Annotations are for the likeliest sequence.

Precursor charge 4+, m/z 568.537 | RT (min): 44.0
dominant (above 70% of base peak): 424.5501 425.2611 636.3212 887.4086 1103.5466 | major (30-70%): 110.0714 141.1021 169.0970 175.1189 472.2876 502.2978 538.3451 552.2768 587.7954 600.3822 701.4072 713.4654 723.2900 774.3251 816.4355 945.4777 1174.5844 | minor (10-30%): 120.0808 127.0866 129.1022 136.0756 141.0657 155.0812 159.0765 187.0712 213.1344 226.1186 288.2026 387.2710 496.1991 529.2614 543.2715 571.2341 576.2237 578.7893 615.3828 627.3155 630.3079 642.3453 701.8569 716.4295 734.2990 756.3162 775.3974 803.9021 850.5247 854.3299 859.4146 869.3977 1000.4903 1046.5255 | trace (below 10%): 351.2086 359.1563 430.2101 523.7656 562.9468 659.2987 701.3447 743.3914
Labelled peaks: 175.1189: y1 +R; 288.2026: y2 +I; 425.2611: y3 +H; 213.1344: y3²⁺; 538.3451: y4 +I; 701.4072: y5 +Y; 351.2086: y5²⁺; 816.4355: y6 +D; 945.4777: y7 +E; 1046.5255: y8 +T; 523.7656: y8²⁺; 1103.5466: y9 +G; 552.2768: y9²⁺; 1174.5844: y10 +A; 587.7954: y10²⁺; 636.3212: y11²⁺ +P; 424.5501: y11³⁺; 187.0712: b2 +AD; 359.1563: b4 +AT; 659.2987: b7 +KGD; 774.3251: b8 +D; 887.4086: b9 +L; 1000.4903: b10 +L; 543.2715: y9-H2O²⁺; 578.7893: y10-H2O²⁺; 627.3155: y11-H2O²⁺; 756.3162: b8-H2O; 869.3977: b9-H2O; 159.0765: a2; 859.4146: a9; 141.1021: int. PA-CO; 169.0970: int. PA; 226.1186: int. PAG; 571.2341: int. PAGTED; 110.0714: H immonium; 136.0756: Y immonium
Matches:
* ADATKGDDLLPAGTEDYIHIR	confident, 99%
Modifications: none; Elemental formula: C98H155N27O35; Calculated monoisotopic mass: 2270.1179 Da; Share of listed intensity explained: 71%; Backbone bonds with an ion: 16 of 20; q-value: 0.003; Order taken from the database: A1-D2, A3-T4, K5-D7

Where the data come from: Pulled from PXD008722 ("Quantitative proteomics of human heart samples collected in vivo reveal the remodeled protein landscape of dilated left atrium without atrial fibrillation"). Sample species: Homo sapiens. Experimental condition: material: right atrium biopsy; clinical group: mitral valve regurgitation; fraction: 7. Digestion: trypsin. MS2 spectra: HCD, acquired on Q Exactive.